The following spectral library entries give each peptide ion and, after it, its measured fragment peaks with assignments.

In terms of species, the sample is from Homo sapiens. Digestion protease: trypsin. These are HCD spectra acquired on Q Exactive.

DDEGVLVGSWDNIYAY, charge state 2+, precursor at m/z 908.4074
[129.1022:14.1]
[130.0649:4.6]
[130.0860:6.5]
[133.0609:6.8]
[136.0757:100.0] imm(Y)
[143.1178:8.0]
[147.1129:8.1]
[157.0971:7.6]
[159.0916:18.8] imm(W)
[165.0546:12.1]
[169.0963:7.3]
[175.1189:13.9]
[182.0812:45.1] y1
[185.0556:4.9]
[185.0921:5.4]
[185.1647:4.8]
[186.0875:5.2]
[187.0714:11.8]
[200.1397:4.8]
[201.1236:7.5]
[203.0661:5.3] a2
[207.1126:27.4]
[212.1033:5.7]
[213.1594:6.2]
[215.1389:4.7]
[228.1346:8.5]
[229.1183:5.9]
[230.0774:6.0]
[231.0610:23.2] b2
[231.1124:4.4]
[235.1072:25.0] y2-H2O
[240.0979:4.4]
[240.1337:5.4]
[244.1649:6.1]
[245.0758:6.8]
[253.1181:33.1] y2
[258.1455:4.6]
[270.1813:6.9] int. GVL
[284.1240:7.8]
[286.1402:7.8] int. EGV
[300.1559:5.4]
[302.1014:7.9]
[343.1625:8.3] int. DNI
[360.1039:10.2] b3
[373.1725:4.5]
[383.1556:4.9]
[399.1139:12.3] b4-H2O
[399.2234:4.5] int. EGVL
[401.1660:8.9] int. DEGV
[414.1496:5.7]
[416.1600:4.8]
[417.1245:36.1] b4
[427.2186:4.8]
[470.1898:5.8]
[471.1783:6.3]
[485.1862:4.6]
[488.1989:18.5] a5
[498.1806:13.1] b5-H2O
[514.2437:5.0]
[516.1932:29.7] b5
[529.2399:4.6] int. WDNI
[543.1875:4.9]
[560.2134:6.0]
[570.2485:4.9]
[584.2597:6.7]
[601.2819:6.9] a6
[611.2637:7.5] b6-H2O
[616.2692:5.0]
[628.2741:5.4]
[629.2775:24.1] b6
[655.2828:5.8]
[656.2666:11.8]
[658.3167:5.1]
[659.2859:4.4]
[673.2916:17.5]
[710.3332:5.0] b7-H2O
[727.3432:5.2]
[728.3427:11.8] b7
[731.3307:24.8]
[744.3529:4.4]
[754.3507:4.9]
[755.3371:8.2]
[772.3600:12.4]
[785.3666:6.0] b8
[791.3412:5.3]
[802.3703:8.7]
[819.3453:5.2]
[885.4566:6.6]
[890.3914:5.6]
[913.3959:4.5]
[930.4299:5.7]
[931.4067:4.5]
[970.4210:4.6]
[987.4507:15.1]
[989.4599:4.6]
[1014.4431:5.0]
[1058.4904:10.5]
[1190.5228:4.4]
[1318.5839:4.6]
[1400.6412:5.1] b13
Probability: 0.99

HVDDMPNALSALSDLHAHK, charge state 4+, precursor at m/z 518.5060
[143.1180:3.8]
[145.0970:6.1]
[147.0763:43.0]
[147.1126:30.9] y1
[149.0448:7.0]
[155.0814:3.9]
[156.0762:6.3]
[157.1336:12.6]
[158.0925:6.7]
[159.0761:12.5]
[159.0900:5.0]
[167.0551:3.2]
[167.0813:5.9]
[171.1127:3.5]
[173.0922:6.2]
[173.1285:12.8]
[175.1189:16.6]
[183.1492:6.7]
[185.1288:6.5]
[185.1650:8.1]
[186.0880:6.4]
[187.1078:7.2]
[187.1439:7.6]
[197.1284:8.1]
[198.1241:9.9]
[201.1228:11.0]
[204.1341:3.6]
[209.1032:10.0]
[209.1400:11.9] a2
[211.1445:3.9]
[212.1028:24.9]
[213.0872:3.5]
[215.1387:6.6]
[217.1338:6.5]
[226.1182:54.9]
[237.1351:17.4] b2
[238.1174:13.4]
[244.1657:12.8]
[245.1276:12.8]
[251.1492:3.7]
[253.1654:52.3]
[254.1494:8.8] int. ALS-H2O
[257.1249:8.4]
[258.1067:12.4]
[260.1963:3.7]
[266.1607:7.0] y2-H2O
[270.1926:22.6]
[272.1607:9.8] int. ALS
[275.1339:3.2]
[283.1405:9.1] int. PNA
[284.1712:12.2] y2
[299.0612:26.2]
[310.1761:3.6]
[317.1970:6.2]
[351.2021:7.9]
[355.1607:33.1]
[355.2083:7.8] y3
[372.1876:38.3]
[392.1948:3.4]
[404.2054:7.8] y7++
[415.0350:6.9]
[454.8946:6.8]
[455.2295:7.9]
[460.7514:7.8] y8++
[467.1873:42.1] b4
[469.5706:11.6]
[470.2397:8.2]
[484.2442:9.1] y18++++
[492.2713:6.3] y4
[496.2563:3.3]
[514.3141:24.9]
[522.2291:11.6]
[524.2457:7.7]
[539.7830:12.2] y10++
[570.2339:12.0] a5
[582.3005:3.7]
[598.2285:58.8] b5
[605.3497:8.7] y5
[633.2994:4.0]
[633.3892:58.1]
[637.3342:6.5]
[661.3829:100.0]
[681.8358:6.0]
[720.3760:9.5] y6
[751.4004:20.1]
[789.4056:6.3] y7-H2O
[807.4063:34.0] y7
[809.3053:12.4]
[810.3223:3.7]
[845.4142:3.9]
[858.5004:20.3]
[859.5030:22.2]
[864.4814:10.0]
[880.3564:11.0] b8
[886.4912:23.5]
[887.4968:34.8]
[920.4971:11.8] y8
[921.4883:8.2]
[992.5415:3.4]
[1078.5710:8.1] y10
Probability: 0.99

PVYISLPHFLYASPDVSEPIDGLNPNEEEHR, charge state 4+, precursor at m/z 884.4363
[249.1603:9.8]
[254.1499:7.3]
[261.1573:8.0] int. FL
[276.1337:7.8]
[283.1409:9.6]
[284.1240:14.3]
[286.1401:8.9] int. IDG
[288.0832:16.6]
[292.1293:8.1]
[300.1191:10.9] int. SPD
[301.1504:7.7]
[304.1619:8.5]
[312.1516:8.6]
[312.1785:13.0] y2
[313.1216:27.6]
[326.1713:24.5] int. PID
[331.1969:8.9]
[360.1927:31.3] b3
[381.1772:7.2]
[383.1918:16.8] int. PIDG
[413.2215:7.8]
[454.2563:14.2] b8++
[455.7043:22.3] y7++
[468.2807:6.9]
[473.2745:11.8] b4
[510.2181:7.5]
[512.7267:9.0] y8++
[527.7896:8.3] b9++
[528.2266:9.4] int. PDVSE
[560.3058:6.9] b5
[570.2600:11.3] y4
[572.2302:7.8]
[584.3309:7.5] b10++
[597.2572:7.0]
[598.2718:7.2]
[610.3152:12.9] int. PIDGLN
[612.2979:7.7] y16+++
[615.2648:7.7]
[657.3891:8.2]
[673.3847:6.8] b6
[699.3073:7.7] y5
[754.4353:10.5]
[760.3607:32.3] y13++
[813.3446:10.9] y6
[816.3981:9.6]
[858.4512:9.2]
[861.9748:18.3]
[866.4283:7.9]
[867.5176:12.7]
[875.4413:8.3]
[886.4625:8.7]
[893.3950:8.1]
[903.4114:7.2]
[910.4018:100.0] y7
[971.5267:9.3]
[980.4733:7.4]
[990.4852:8.1]
[1001.4326:7.0]
[1023.9783:7.5] y18++
[1024.4475:56.5] y8
[1028.4818:8.0]
[1031.5093:7.3]
[1051.4501:7.0]
[1055.5479:8.4]
[1066.4944:7.7]
[1083.4540:10.3]
[1098.5057:8.5]
[1100.4902:8.0]
[1137.5262:10.6] y9
[1163.5862:8.9]
[1164.6218:6.7]
[1167.6526:9.2] b10
[1178.5404:12.0]
[1181.5658:6.8]
[1184.5657:8.5]
[1194.5500:41.2] y10
[1229.5679:7.0]
[1237.7000:7.3]
[1274.6056:12.1]
[1292.6686:11.5]
[1293.6331:7.8]
[1300.5746:6.8]
[1309.5789:33.2] y11
[1325.6602:9.3]
[1330.7056:6.9] b11
[1332.7401:9.2]
[1353.6289:6.8]
[1387.6725:7.5]
[1388.6775:7.8]
[1389.6676:8.7]
[1401.7397:8.6] b12
[1421.6974:7.9]
[1422.6750:11.3] y12
[1440.7306:9.3]
[1488.7899:13.4] b13
[1502.7228:6.9]
[1504.7345:8.9]
[1519.7151:54.9] y13
[1735.7843:7.6] y15
[1819.8730:8.9]
Probability: 0.99

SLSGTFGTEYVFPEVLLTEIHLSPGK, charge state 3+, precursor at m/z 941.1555
[199.1074:12.1] int. PE-CO
[199.1800:9.2] int. LL-CO
[200.1013:5.7]
[201.1229:41.7] b2
[204.1341:9.3] y2
[215.1381:6.3] int. LT
[227.1018:45.8] int. PE
[227.1747:6.9] int. LL
[228.0972:14.4] int. SGT-H2O
[229.1530:5.6]
[231.0948:6.6]
[235.1441:7.4] int. YV-CO
[245.1281:7.5] int. FP
[246.1078:13.7] int. SGT
[251.1491:7.8] int. IH
[263.1381:11.4] int. YV
[265.1174:5.7] int. EY-CO
[270.1081:8.5] int. GTE-H2O
[288.1201:6.0] int. GTE
[293.1119:13.5] int. EY
[298.1756:6.8] int. LSP
[301.1862:48.4] y3
[306.1442:5.9] int. GTF
[315.1294:5.5]
[326.1699:35.7] int. PEV
[327.1685:10.7] b4-H2O
[338.1814:7.8] int. HLS
[374.1701:15.6] int. FPE
[375.1657:9.0]
[388.2183:38.7] y4
[392.1835:9.9] int. EYV
[393.1782:7.4] int. SGTF
[394.1601:10.8] int. TEY
[400.2193:6.2]
[410.2025:19.2]
[417.1702:6.1]
[428.2133:14.9] b5-H2O
[439.2649:9.9]
[446.2223:6.7] b5
[451.1812:9.8] int. GTEY
[473.2380:8.8] int. VFPE
[501.3043:11.9] y5
[522.2527:5.9]
[532.2373:8.1]
[533.2336:6.5]
[550.2463:8.8]
[552.3271:5.8]
[557.2720:8.4]
[575.2845:8.1] b6-H2O
[580.2292:5.6]
[586.3229:5.8]
[594.3235:12.6]
[598.2513:6.1]
[632.3026:5.6] b7-H2O
[638.3616:30.8] y6
[662.2694:7.7]
[663.3502:6.2]
[669.3237:7.0]
[679.3083:13.3]
[681.3648:13.4]
[697.3191:10.0]
[707.4114:9.2]
[751.4496:18.8] y7
[766.9372:18.5] y14++
[782.4440:6.8]
[794.4393:11.1]
[820.4990:6.5]
[825.3380:8.3]
[826.3599:8.8]
[840.4722:15.4] y15++
[844.3763:9.0]
[862.3817:8.4]
[880.5029:16.9]
[895.5199:6.5]
[907.5414:6.4]
[924.4103:10.5]
[943.4571:5.6]
[981.5363:55.6] y9
[1025.4468:8.6] b10-H2O
[1032.5758:12.9]
[1071.4766:7.1]
[1094.6188:46.8] y10
[1106.5125:7.0]
[1124.5247:12.3] b11-H2O
[1142.5353:6.8] b11
[1145.6600:16.6]
[1179.6357:5.6]
[1207.7059:36.6] y11
[1214.6791:6.6]
[1232.6859:24.6]
[1253.5662:5.7]
[1271.5945:10.9] b12-H2O
[1292.7256:8.5]
[1306.7800:13.0] y12
[1379.7590:11.6]
[1435.8259:9.4] y13
[1514.8557:8.1] y14-H2O
[1532.8662:100.0] y14
[1679.9360:36.9] y15
[1779.0100:7.8] y16
Probability: 0.90